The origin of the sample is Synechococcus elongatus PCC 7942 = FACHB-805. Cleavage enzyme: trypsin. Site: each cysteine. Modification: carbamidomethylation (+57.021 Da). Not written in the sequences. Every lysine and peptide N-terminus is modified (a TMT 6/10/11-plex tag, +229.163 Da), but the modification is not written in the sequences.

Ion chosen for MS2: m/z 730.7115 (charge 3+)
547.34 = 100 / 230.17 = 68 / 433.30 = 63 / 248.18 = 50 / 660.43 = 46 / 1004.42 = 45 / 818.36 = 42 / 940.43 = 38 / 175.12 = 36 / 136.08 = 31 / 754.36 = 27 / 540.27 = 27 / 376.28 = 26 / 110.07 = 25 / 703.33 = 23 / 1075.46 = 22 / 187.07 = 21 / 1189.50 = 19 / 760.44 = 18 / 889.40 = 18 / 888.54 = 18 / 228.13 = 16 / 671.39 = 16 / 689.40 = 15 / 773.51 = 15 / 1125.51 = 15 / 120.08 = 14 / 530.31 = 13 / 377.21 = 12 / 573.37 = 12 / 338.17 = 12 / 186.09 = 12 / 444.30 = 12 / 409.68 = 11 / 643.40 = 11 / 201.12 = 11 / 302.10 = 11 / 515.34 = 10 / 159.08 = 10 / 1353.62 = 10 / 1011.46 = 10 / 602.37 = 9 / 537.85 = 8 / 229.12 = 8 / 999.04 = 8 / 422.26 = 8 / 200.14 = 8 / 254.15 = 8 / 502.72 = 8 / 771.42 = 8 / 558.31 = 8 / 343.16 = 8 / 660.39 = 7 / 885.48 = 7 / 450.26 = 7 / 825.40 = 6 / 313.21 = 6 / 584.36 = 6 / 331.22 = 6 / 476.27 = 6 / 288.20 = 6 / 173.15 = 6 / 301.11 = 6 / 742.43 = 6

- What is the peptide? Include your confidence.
    M[Oxidation]YYDADANLDLLNGK	0.99

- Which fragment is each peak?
  * 136.08 = Imm-Y
* 159.08 = internal DA-CO
* 186.09 = internal AN
* 187.07 = internal DA
* 200.14 = internal NL-CO
* 201.12 = internal LD-CO
* 228.13 = internal NL
* 229.12 = internal LD
* 230.17 = tag ion
* 301.11 = internal DAN
* 302.10 = internal DAD
* 343.16 = internal NLD
* 376.28 = y1
* 377.21 = b1
* 433.30 = y2
* 476.27 = b2-CH4SO
* 530.31 = y3-NH3
* 540.27 = b2
* 547.34 = y3
* 643.40 = y4-NH3
* 660.43 = y4
* 703.33 = b3
* 754.36 = b4-CH4SO
* 773.51 = y5
* 818.36 = b4
* 825.40 = b5-CH4SO
* 888.54 = y6
* 889.40 = b5
* 940.43 = b6-CH4SO
* 1004.42 = b6
* 1011.46 = b7-CH4SO
* 1075.46 = b7
* 1125.51 = b8-CH4SO
* 1189.50 = b8
* 1353.62 = b10-CH4SO
Looks chimeric with: TLASSAVGGILDM[Oxidation]IHHVEETAPLRR/4 at m/z 730.40, with y1 175.12, y2 331.22, b2 444.30, b3 515.34, b4 602.37, b5 689.40, b6 760.44